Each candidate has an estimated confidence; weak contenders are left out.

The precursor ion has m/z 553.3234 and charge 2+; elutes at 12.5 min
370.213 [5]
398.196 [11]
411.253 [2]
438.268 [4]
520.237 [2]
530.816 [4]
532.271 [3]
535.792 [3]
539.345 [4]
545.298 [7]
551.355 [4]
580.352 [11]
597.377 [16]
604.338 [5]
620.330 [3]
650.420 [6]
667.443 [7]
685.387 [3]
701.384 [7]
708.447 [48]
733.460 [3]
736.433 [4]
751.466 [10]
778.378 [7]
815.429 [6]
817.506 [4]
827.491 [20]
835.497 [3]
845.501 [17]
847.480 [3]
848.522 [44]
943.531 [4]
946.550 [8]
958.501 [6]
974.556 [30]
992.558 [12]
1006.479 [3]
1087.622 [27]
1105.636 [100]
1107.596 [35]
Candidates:
* NRVPLKHEL, probability 0.99
Chemical formula: C49H84N16O13 | Explained intensity: 52% | Bond coverage: 6 of 8 | From protein: Receptor-type tyrosine-protein phosphatase C (PTPRC, P08575) | Protein positions: 983-991 | Organism: Homo sapiens | Stretches of unproven order: N1-R2, P4-L5
Peak assignments:
b3+ 370.213
y3+ 398.196
b5+ 580.352
b6+ 708.447
y6+ 736.433
y7-H2O+ 817.506
b7-H2O+ 827.491
y7+ 835.497
b7+ 845.501
a8+ 946.550
b8+ 974.556
prec+ 1105.636
Looks chimeric with: EEPTVIKKY, charge 2, m/z 553.80; its peaks: y3+ 438.268, y4+ 551.355, y5+ 650.420, y6+ 751.466, y7+ 848.522

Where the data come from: The biological source of the sample is Homo sapiens. Experimental condition: material: pleural effusion cells; clinical group: epithelioid malignant pleural mesothelioma; extract: HLA class I peptides (W6/32 immunoprecipitation). No protease digestion was performed before the peptides were measured. Acquisition instrument: Bruker Daltonics timsTOF series.